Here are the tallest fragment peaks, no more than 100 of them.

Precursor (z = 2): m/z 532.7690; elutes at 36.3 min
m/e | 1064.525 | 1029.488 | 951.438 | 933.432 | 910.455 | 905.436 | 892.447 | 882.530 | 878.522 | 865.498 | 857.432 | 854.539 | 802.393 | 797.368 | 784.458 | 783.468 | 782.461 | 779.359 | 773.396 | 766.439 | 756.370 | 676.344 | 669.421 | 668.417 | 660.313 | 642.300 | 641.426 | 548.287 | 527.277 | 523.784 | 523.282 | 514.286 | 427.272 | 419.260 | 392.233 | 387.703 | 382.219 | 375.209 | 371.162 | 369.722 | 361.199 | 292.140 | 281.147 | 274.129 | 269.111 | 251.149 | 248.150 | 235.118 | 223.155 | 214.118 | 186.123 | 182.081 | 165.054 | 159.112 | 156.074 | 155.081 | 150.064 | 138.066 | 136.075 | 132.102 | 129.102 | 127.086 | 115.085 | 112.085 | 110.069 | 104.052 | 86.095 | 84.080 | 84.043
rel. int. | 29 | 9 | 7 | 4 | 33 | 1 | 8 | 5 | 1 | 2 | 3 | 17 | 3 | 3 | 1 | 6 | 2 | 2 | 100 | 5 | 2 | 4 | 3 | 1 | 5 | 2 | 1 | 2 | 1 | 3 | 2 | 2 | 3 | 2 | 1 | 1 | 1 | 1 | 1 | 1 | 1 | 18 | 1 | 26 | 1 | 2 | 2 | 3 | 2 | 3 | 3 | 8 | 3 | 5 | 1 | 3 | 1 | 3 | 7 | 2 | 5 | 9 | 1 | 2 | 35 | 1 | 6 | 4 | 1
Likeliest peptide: GPHPQREML, 99%
Mods: none
Calculated mass: 1063.5233 Da
Precursor error: +0.1 ppm
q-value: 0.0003
Residues whose order the peaks leave open: G1-P2, R6-E7
Ions assigned: 132.10 -> y1 | 548.29 -> y4 | 676.34 -> y5 | 773.40 -> y6 | 910.46 -> y7 | 155.08 -> b2 | 292.14 -> b3 | 802.39 -> b7 | 933.43 -> b8 | 756.37 -> y6-NH3 | 892.45 -> y7-H2O | 274.13 -> b3-H2O | 127.09 -> a2 | 905.44 -> a8 | 1064.53 -> precursor | 235.12 -> PH internal | 382.22 -> PQR internal | 642.30 -> PQREM internal | 84.04 -> Imm-E-H2O | 86.10 -> Imm-L/I | 104.05 -> Imm-M | 110.07 -> Imm-H | 112.09 -> Imm-R-NH3

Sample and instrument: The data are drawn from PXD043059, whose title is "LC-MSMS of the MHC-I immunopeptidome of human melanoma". The sample is from Homo sapiens. There was no protease digestion in this experiment. Note that the instrument was orbitrap.